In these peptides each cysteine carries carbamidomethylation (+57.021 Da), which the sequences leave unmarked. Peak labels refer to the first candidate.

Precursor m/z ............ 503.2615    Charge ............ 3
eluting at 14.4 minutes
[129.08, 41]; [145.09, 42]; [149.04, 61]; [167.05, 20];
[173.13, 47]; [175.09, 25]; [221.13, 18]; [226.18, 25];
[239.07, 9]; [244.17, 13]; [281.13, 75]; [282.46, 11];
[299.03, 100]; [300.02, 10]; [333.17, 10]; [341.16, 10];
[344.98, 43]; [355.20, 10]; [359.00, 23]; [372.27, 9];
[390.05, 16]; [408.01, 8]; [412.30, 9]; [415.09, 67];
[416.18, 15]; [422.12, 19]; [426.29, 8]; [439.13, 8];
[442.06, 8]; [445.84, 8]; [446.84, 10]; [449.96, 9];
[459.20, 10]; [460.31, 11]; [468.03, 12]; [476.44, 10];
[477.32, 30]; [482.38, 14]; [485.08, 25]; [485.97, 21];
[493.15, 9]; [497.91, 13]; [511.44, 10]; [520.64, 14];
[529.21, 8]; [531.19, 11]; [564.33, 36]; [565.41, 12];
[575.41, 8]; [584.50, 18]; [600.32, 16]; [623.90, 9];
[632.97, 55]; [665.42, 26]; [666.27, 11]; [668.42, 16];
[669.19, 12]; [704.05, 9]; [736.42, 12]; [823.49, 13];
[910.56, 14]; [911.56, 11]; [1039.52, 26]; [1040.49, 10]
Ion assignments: 175.09 = y(1), 477.32 = y(4), 564.33 = y(5), 665.42 = y(6), 333.17 = y(6)++, 736.42 = y(7), 823.49 = y(8), 412.30 = y(8)++, 910.56 = y(9), 1039.52 = y(10), 584.50 = y(11)++, 632.97 = y(12)++, 668.42 = y(13)++, 704.05 = y(14)++, 173.13 = b(2), 244.17 = b(3), 341.16 = b(4), 372.27 = y(3)-H2O, 460.31 = y(4)-NH3, 575.41 = y(11)-H2O++, 226.18 = b(3)-H2O, 145.09 = a(2), 565.41 = y(5) iso1, 666.27 = y(6) iso1, 1040.49 = y(10) iso1
Candidates: {"TAAPKESSATSSSKR": 0.99}
PTMs: none | Elemental formula: C60H106N20O25 | Theoretical neutral mass: 1506.7638 Da | Share of listed intensity explained: 38% | Cleavages seen: 12 of 14 | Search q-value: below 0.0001 | Protein: Nascent polypeptide-associated complex subunit alpha, muscle-specific form (Naca, P70670) | Taxon: Mus musculus | Neutral mass: 1506.763 Da | Stretches of unproven order: S12-K14

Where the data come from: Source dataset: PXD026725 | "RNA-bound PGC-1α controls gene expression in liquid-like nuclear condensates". Sample organism: Mus musculus. Peptides were generated by digestion with trypsin. Fragments were measured at unit resolution, so match them within 0.5 m/z.